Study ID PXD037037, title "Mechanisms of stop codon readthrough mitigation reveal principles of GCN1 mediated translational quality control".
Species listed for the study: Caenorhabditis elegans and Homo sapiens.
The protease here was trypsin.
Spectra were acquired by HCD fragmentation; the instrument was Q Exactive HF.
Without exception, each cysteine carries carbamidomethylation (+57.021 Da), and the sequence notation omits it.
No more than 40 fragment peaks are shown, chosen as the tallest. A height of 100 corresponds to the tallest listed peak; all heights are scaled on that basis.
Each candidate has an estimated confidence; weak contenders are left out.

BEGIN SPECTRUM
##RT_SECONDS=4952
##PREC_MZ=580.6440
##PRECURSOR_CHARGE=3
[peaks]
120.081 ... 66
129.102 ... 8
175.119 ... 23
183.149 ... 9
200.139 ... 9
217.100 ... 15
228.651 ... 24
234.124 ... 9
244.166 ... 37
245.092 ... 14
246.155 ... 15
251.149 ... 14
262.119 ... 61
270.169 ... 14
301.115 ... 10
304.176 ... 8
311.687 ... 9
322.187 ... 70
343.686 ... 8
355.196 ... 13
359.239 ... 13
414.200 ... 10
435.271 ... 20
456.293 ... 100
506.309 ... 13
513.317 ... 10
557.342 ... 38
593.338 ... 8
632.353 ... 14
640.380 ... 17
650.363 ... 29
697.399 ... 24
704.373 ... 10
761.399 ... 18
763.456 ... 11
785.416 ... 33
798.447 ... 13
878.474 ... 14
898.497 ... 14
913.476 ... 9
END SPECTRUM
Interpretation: IAHLASGLDTGM[Oxidation]TPIAR
P(correct): 99%
Next best: -
Elemental formula: C74H126N22O24S
Calculated monoisotopic mass: 1738.9036 Da
Error: +3.8 ppm
Matched intensity: 62%
Organism: Caenorhabditis elegans
Residues the ladder does not order: I1-H3
Peak assignments: 456.293 is y4; 322.187 is b3; 557.342 is y5; 650.363 is b7; 228.651 is y4^2; 697.399 is y7-CH4SO; 175.119 is y1; 435.271 is b4; 761.399 is y7; 640.380 is y6-CH4SO; 246.155 is y2; 270.169 is y5-H2O^2; 251.149 is int HL; 632.353 is b7-H2O; 878.474 is b9; 506.309 is b5; 798.447 is y8-CH4SO; 359.239 is y3; 763.456 is b8; 704.373 is y6; 913.476 is y9-CH4SO; 343.686 is y6-H2O^2; 593.338 is b6; 304.176 is b3-H2O